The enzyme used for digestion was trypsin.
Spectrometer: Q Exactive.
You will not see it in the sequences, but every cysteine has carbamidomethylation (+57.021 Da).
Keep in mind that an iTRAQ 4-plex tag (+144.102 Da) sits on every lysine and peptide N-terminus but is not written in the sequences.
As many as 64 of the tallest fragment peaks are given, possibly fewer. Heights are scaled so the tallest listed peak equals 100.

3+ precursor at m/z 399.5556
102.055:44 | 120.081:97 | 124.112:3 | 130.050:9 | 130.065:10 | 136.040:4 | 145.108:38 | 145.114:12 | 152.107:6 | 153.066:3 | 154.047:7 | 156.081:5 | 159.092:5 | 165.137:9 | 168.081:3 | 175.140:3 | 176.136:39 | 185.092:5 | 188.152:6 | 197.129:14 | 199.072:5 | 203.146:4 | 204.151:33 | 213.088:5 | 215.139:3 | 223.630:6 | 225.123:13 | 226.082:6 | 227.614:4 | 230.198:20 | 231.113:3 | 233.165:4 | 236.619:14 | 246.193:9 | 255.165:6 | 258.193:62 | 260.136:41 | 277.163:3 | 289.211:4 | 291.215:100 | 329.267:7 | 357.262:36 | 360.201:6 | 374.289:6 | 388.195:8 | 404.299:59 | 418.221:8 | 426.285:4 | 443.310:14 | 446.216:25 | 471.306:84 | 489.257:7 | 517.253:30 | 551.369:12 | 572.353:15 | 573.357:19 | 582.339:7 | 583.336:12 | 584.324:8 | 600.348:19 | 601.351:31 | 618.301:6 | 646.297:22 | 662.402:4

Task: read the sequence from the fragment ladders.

For precursor m/z 399.5556 and charge 3+: neutral mass 1195.645 Da.

Start at 19.018 (water plus a proton) and follow the y series from the C-terminus:
y1 291.215: +272.197 = K(+144.10)
y2 404.299: +113.084 = L/I
y3 551.369: +147.070 = F
Between the last y ion and the whole peptide (MH+): 645.28 = a gap that this step does not resolve

b series, read from the N-terminus, beginning at a proton (1.007):
b1 260.136: +259.129 = D with the terminal +144.10
b2 446.216: +186.080 = W
b3 517.253: +71.037 = A
b4 646.297: +129.044 = E
Last b ion to whole peptide (MH+, less water): 532.34 = a gap that this step does not resolve

The matched peptide reads DWAEFLK and has a calculated mass of 1195.648 Da. The ladders do not distinguish L from I.

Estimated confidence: 99%
Ions assigned: 102.055 (immonium E) | 120.081 (immonium F) | 145.108 (intact tag) | 159.092 (immonium W) | 260.136 (b1) | 291.215 (y1) | 404.299 (y2) | 418.221 (a2) | 446.216 (b2) | 489.257 (a3) | 517.253 (b3) | 551.369 (y3) | 618.301 (a4) | 646.297 (b4) | 662.402 (y4-H2O)